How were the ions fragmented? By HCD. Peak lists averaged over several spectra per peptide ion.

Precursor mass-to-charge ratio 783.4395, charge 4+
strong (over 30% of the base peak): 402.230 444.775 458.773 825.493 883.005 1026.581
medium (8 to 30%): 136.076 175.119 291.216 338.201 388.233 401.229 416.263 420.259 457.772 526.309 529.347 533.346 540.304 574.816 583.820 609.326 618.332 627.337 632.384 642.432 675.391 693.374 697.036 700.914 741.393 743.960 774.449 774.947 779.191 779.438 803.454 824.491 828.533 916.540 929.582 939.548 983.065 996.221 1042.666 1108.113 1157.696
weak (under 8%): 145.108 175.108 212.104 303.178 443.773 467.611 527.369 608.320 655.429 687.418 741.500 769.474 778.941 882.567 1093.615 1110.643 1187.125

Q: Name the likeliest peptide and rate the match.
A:
1) [+144.1021]-EK[+144.1021]EQIYSSLDYGK[+144.1021]DLTSVLILQR [0.99]

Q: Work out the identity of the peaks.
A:
- b4(2+), 402.230
- b5(2+), 458.773
- y13(2+), 825.493
- y17(2+), 1026.581
- y14(2+), 883.005
- b6(2+), 540.304
- y5, 642.432
- y18(2+), 1108.113
- b4, 803.454
- y16(2+), 983.065
- int. K[+144.1021]D, 388.233
- b7(2+), 583.820
- immonium Y, 136.076
- b10(2+), 741.393
- b8-H2O(2+), 618.332
- y7, 828.533
- y8, 929.582
- y4, 529.347
- b3(2+), 338.201
- y12(2+), 743.960
- y15(2+), 939.548
- y1, 175.119
- precursor-NH3(4+), 779.191
- b5, 916.540
- y3, 416.263
- y9, 1042.666
- b7-H2O(2+), 574.816
- precursor-NH3(4+) M+1, 779.438
- y10, 1157.696
- b14(3+), 697.036
- b8(2+), 627.337
- b3, 675.391
- int. DYGK[+144.1021], 608.320
- tag ion, 145.108
- precursor-H2O(4+), 778.941
- y6, 741.500
- y2, 303.178
- b17-NH3(2+), 1187.125

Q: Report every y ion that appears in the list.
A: y1, y2, y3, y4, y5, y6, y7, y8, y9, y10, y12, y13, y14, y15, y16, y17 and y18.

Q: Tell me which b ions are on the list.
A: b3, b4, b5, b6, b7, b8, b10 and b14.

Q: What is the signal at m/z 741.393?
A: The peak at m/z 741.393 is the ion b10(2+), which here means the first 10 residues (EKEQIYSSLD), charge 2+.